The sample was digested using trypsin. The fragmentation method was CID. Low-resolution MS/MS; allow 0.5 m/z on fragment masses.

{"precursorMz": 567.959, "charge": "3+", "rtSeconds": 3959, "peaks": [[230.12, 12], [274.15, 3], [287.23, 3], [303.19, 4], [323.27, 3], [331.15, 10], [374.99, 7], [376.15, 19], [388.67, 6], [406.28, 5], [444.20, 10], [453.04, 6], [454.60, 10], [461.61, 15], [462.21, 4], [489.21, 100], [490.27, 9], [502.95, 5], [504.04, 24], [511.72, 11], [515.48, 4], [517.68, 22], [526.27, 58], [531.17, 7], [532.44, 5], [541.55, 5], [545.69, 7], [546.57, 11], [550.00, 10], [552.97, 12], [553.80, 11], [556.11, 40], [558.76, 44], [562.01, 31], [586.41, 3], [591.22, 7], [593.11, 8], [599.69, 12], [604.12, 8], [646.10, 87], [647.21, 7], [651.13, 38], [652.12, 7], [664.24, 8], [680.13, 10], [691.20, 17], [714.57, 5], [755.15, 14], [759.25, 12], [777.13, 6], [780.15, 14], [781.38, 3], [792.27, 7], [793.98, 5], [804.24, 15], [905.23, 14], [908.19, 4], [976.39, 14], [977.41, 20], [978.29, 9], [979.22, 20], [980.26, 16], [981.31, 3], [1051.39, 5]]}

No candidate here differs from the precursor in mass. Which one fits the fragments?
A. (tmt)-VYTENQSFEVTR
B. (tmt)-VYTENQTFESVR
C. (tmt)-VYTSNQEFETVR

Best fit: C

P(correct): 0.99
Fragment ions: y2 at 274.15, y3 at 374.99, y4 at 504.04, y5 at 651.13, y6 at 780.15, y7 at 908.19, y7++ at 454.60, y8++ at 511.72, b3 at 593.11, b4 at 680.13, b6++ at 461.61, b7 at 1051.39, b7++ at 526.27, b8++ at 599.69, b9++ at 664.24, b5-NH3 at 777.13, b11-H2O++ at 755.15, p-H2O+++ at 562.01, y5 M+1 at 652.12